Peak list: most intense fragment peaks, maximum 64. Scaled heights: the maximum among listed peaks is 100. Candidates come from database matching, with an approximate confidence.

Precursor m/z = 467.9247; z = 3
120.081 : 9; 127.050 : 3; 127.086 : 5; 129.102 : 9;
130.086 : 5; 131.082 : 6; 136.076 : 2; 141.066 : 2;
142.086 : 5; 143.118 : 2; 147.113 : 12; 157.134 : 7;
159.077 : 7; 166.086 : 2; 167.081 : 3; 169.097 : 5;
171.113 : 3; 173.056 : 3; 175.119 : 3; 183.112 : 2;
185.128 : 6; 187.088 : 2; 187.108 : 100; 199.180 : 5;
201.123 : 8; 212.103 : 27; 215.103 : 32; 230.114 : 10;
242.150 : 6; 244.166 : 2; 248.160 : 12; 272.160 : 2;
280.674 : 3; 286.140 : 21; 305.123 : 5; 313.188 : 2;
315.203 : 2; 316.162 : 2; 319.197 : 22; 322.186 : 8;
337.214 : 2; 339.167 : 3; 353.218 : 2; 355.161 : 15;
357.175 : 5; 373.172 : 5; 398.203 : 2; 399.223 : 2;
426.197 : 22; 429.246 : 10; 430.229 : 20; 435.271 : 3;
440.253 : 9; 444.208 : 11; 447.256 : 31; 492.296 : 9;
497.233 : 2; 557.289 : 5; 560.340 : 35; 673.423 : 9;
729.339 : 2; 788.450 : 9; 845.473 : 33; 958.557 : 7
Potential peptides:
- DVASALGDLIQATK (0.99)
Chemical formula: C60H104N16O22 | Theoretical neutral mass: 1400.7511 Da | Matched intensity: 84% | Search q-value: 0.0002 | Source protein: Talin-2 (PSYICH_LOCUS14856, A0A9P0D632) | Protein positions: 2104-2117 | Taxon: Psylliodes chrysocephalus | Precursor neutral mass: 1400.752 Da | Stretches of unproven order: D1-V2
Fragment ions: 147.11 y1+ +K | 248.16 y2+ +T | 319.20 y3+ +A | 447.26 y4+ +Q | 560.34 y5+ +I | 280.67 y5++ | 673.42 y6+ +L | 337.21 y6++ | 788.45 y7+ +D | 845.47 y8+ +G | 958.56 y9+ +L | 215.10 b2+ +DV | 286.14 b3+ +A | 373.17 b4+ +S | 444.21 b5+ +A | 557.29 b6+ +L | 729.34 b8+ +GD | 129.10 y1-H2O+ | 130.09 y1-NH3+ | 429.25 y4-H2O+ | 430.23 y4-NH3+ | 272.16 y5-NH3++ | 355.16 b4-H2O+ | 426.20 b5-H2O+ | 187.11 a2+ | 131.08 int(AS-CO) | 141.07 int(AS-H2O) | 143.12 int(VA-CO) | 157.13 int(AL-CO) | 159.08 int(AS) | 171.11 int(VA) | 173.06 int(GD) | 185.13 int(AL) | 212.10 int(ASA-H2O) | 230.11 int(ASA) | 242.15 int(IQ) | 313.19 int(IQA) | 357.18 int(ALGD) | 399.22 int(LGDL)

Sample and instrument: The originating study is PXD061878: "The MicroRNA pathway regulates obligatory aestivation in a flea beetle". The sample was obtained from Psylliodes chrysocephalus. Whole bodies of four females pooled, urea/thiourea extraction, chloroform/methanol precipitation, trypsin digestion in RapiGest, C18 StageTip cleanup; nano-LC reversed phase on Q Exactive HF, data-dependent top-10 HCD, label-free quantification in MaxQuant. The sample: material: whole body, adult females (pool of 4). The peptides come from proteins digested with trypsin. The method of fragmentation was HCD.